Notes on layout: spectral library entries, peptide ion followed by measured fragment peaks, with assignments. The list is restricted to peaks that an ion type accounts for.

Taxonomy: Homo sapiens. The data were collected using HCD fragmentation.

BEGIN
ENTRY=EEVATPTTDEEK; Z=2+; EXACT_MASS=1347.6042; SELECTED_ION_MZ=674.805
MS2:
102.055 : 17 a1
129.102 : 72 y1-H2O
147.113 : 4 y1
171.113 : 5 internal-VA
173.092 : 14 internal-AT
231.097 : 24 a2
241.081 : 25 b2-H2O
254.150 : 4 internal-VAT-H2O
258.144 : 5 y2-H2O
259.092 : 63 b2
272.161 : 5 internal-VAT
340.150 : 33 b3-H2O
358.159 : 7 b3
405.200 : 4 y3
410.189 : 14 y7++
411.185 : 7 b4-H2O
415.185 : 4 internal-PTTD
460.717 : 4 y8++
512.235 : 5 b5-H2O
520.223 : 4 y4
544.224 : 5 internal-PTTDE
621.273 : 12 y5
665.811 : 18 precursor-H2O++
722.311 : 5 y6
801.360 : 6 y7-H2O
819.372 : 100 y7
920.430 : 33 y8
991.451 : 42 y9
1090.523 : 12 y10
END
Conf.: 0.90

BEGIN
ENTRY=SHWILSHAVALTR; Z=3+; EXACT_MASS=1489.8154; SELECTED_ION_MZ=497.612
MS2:
110.072 : 73 immonium H
159.092 : 6 immonium W
175.119 : 13 y1
187.144 : 52 internal-LT-CO
197.103 : 26 a2
201.123 : 5 internal-LS
207.087 : 7 b2-H2O
209.104 : 3 internal-HA
215.139 : 14 internal-LT
225.098 : 100 b2
259.139 : 6 y2-NH3
272.175 : 32 internal-WI-CO
300.170 : 14 internal-WI
324.144 : 3 internal-HW
338.181 : 3 internal-LSH
384.229 : 22 y7++
389.251 : 7 y3
411.177 : 23 b3
422.215 : 9 b7-H2O++
427.745 : 11 y8++
431.222 : 19 b7++
460.287 : 34 y4
466.739 : 12 b8++
468.601 : 8 y12+++
484.287 : 15 y9++
524.261 : 8 b4
540.829 : 14 y10++
559.356 : 52 y5
609.349 : 3 a5
619.338 : 4 b5-H2O
625.357 : 11 y11-NH3++
630.392 : 61 y6
633.868 : 22 y11++
637.344 : 8 b5
706.366 : 9 b6-H2O
724.372 : 9 b6
767.450 : 14 y7
854.482 : 20 y8
967.567 : 24 y9
END
Conf.: 0.99

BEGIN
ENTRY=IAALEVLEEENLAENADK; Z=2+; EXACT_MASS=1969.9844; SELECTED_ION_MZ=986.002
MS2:
157.134 : 9 a2
185.129 : 50 b2
243.134 : 18 internal-LE
256.166 : 76 b3
262.142 : 7 y2
314.171 : 25 internal-ALE
333.176 : 8 y3
341.255 : 22 a4
342.202 : 29 internal-LEV
369.249 : 9 b4
385.209 : 56 internal-AALE
413.241 : 19 internal-ALEV
430.193 : 7 y4-NH3
447.221 : 35 y4
498.291 : 36 b5
576.262 : 27 y5
597.362 : 48 b6
647.301 : 48 y6
710.440 : 10 b7
760.380 : 22 y7
874.423 : 33 y8
929.444 : 6 y17++
968.535 : 8 b9
1003.479 : 30 y9
1114.517 : 14 y10-H2O
1132.513 : 50 y10
1243.535 : 7 y11-H2O
1261.555 : 90 y11
1357.613 : 7 y12-NH3
1374.642 : 100 y12
1473.703 : 44 y13
1585.715 : 10 y14-NH3
1602.748 : 42 y14
END
Conf.: 0.99